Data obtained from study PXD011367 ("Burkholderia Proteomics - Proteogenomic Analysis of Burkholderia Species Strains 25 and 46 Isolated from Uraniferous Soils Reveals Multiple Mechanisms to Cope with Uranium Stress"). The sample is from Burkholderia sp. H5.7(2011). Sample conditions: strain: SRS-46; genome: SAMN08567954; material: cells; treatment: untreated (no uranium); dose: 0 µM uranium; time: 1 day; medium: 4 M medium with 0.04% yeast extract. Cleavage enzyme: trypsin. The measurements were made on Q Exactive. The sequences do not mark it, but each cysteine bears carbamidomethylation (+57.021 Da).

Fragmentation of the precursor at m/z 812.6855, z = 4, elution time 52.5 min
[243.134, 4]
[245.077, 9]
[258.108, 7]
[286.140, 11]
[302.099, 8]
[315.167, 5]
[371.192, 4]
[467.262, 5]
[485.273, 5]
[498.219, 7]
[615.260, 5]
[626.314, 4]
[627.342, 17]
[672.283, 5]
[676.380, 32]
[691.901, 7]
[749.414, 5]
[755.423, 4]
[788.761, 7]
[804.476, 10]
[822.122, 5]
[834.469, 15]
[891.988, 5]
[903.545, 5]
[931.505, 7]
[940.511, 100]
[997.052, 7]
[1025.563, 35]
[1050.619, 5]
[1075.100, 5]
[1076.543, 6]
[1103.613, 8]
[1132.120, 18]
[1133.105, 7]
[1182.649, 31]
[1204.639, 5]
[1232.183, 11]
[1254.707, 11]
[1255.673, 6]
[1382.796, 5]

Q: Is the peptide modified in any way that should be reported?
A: Nope.

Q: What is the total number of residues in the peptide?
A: Peptide length = 32 residues.

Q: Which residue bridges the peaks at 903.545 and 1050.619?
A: Taking the difference yields 147.074, in agreement with phenylalanine (F), residue mass 147.068.

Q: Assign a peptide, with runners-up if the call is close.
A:
1) GIDEGAELVTGGVGLPDGVEKGFFVKPTVFGR, 99%

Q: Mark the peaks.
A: 243.13 internal EL; 245.08 internal DE; 258.11 internal EGA; 286.14 b3; 302.10 internal DEG; 315.17 internal EKG; 371.19 internal GAEL; 498.22 internal PDGVE; 626.31 internal PDGVEK; 627.34 y17³⁺; 672.28 b7; 676.38 y6; 691.90 y12²⁺; 788.76 y23³⁺; 804.48 y7; 834.47 y15²⁺; 891.99 y16²⁺; 903.55 y8; 931.51 y17-H2O²⁺; 940.51 y17²⁺; 997.05 y18²⁺; 1025.56 y19²⁺; 1050.62 y9; 1075.10 y20²⁺; 1103.61 y21²⁺; 1132.12 y22²⁺; 1182.65 y23²⁺; 1232.18 y24²⁺; 1254.71 y11; 1382.80 y12

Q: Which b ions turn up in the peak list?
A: b3 and b7.

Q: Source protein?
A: Aldehyde dehydrogenase (WK53_18470, A0AAW3N141, Burkholderia ubonensis), residues 337 to 368.

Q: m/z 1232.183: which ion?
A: What appears at m/z 1232.183 is y24²⁺, namely the last 24 residues (VTGGVGLPDGVEKGFFVKPTVFGR), charge 2+.